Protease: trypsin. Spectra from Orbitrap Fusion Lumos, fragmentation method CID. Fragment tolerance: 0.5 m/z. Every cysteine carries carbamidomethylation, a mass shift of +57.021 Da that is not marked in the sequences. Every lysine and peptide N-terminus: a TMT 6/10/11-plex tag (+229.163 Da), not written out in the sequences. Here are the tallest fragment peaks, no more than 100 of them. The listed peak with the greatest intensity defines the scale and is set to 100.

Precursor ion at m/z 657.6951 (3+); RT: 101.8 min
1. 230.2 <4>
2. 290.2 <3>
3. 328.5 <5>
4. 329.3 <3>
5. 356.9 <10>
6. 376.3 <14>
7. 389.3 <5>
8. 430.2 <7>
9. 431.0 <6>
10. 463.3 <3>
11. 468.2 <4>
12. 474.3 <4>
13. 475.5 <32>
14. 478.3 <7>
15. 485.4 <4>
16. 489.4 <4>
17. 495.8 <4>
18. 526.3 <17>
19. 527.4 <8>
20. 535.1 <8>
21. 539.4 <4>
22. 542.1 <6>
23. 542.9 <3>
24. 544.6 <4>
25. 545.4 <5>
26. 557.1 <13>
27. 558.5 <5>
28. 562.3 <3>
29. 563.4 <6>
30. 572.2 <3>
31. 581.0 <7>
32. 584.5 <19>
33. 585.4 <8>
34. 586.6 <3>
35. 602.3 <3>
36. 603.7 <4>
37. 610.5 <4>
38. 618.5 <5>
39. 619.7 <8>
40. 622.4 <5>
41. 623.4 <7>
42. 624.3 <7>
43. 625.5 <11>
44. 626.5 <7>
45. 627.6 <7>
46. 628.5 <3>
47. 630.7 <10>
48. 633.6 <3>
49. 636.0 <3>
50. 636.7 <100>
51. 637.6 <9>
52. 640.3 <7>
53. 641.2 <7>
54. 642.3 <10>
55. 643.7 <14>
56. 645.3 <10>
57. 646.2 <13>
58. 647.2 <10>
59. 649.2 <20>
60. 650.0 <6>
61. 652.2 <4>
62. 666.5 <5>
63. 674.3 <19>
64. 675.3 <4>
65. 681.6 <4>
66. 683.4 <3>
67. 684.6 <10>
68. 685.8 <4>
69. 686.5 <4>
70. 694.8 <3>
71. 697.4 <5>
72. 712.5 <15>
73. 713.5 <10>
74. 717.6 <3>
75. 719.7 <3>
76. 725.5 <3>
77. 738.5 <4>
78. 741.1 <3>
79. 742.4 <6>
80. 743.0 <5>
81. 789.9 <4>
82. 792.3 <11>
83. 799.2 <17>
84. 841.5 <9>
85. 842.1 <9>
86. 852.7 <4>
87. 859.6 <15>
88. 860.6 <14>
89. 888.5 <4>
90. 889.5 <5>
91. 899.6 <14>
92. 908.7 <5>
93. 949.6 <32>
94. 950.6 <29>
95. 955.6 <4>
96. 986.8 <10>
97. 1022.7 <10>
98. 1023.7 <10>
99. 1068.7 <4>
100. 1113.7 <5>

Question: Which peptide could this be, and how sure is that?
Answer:
* AALVAGM[+15.9949]YPNLVHVDR | 99%

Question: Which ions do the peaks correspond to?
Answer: 290.2 is y2; 356.9 is b6++; 389.3 is y3; 475.5 is y8++; 485.4 is b3; 526.3 is y4; 527.4 is y4 13C; 557.1 is y9++; 584.5 is b4; 585.4 is b4 13C; 625.5 is y5; 630.7 is y10++; 674.3 is b11++; 684.6 is a6; 712.5 is b6; 738.5 is y6; 841.5 is b14++ or b7-H2O; 852.7 is y7; 859.6 is b7; 949.6 is y8; 1022.7 is b8